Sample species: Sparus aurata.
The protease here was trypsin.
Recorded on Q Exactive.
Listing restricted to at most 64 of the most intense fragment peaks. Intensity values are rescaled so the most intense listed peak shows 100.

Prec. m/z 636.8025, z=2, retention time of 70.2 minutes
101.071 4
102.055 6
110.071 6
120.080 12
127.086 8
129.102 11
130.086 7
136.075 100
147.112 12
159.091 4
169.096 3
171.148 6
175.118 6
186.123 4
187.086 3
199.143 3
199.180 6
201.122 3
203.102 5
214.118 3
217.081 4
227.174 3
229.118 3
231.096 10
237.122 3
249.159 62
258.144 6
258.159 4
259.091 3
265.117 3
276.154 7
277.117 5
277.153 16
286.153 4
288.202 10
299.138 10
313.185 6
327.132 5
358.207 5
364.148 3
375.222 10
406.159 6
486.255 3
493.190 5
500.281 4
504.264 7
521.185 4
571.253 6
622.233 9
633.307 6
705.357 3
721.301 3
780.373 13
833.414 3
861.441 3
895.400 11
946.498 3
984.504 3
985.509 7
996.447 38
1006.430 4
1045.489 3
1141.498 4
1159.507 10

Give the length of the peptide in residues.
Peptide length = 10 residues.

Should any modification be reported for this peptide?
No reportable modification.

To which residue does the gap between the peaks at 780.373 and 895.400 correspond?
Delta = 115.027; match: aspartate (D) (residue mass 115.027).

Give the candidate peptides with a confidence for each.
IYTDFEEVEK 0.99

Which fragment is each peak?
147.11	y(1)
276.15	y(2)
375.22	y(3)
504.26	y(4)
633.31	y(5)
780.37	y(6)
895.40	y(7)
996.45	y(8)
1159.51	y(9)
277.15	b(2)
129.10	y(1)-H2O
130.09	y(1)-NH3
258.14	y(2)-H2O
486.26	y(4)-H2O
1141.50	y(9)-H2O
571.25	y(9)-H2O^2+
249.16	a(2)
201.12	EV-CO internal
217.08	TD internal
229.12	EV internal
231.10	EE-CO internal
237.12	YT-CO internal
259.09	EE internal
265.12	YT internal
277.12	FE internal
364.15	TDF internal
406.16	FEE internal
493.19	TDFE internal
521.19	DFEE internal
102.06	imm. E
120.08	imm. F
136.08	imm. Y

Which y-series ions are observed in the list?
y1, y2, y3, y4, y5, y6, y7, y8 and y9.

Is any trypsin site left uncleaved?
None.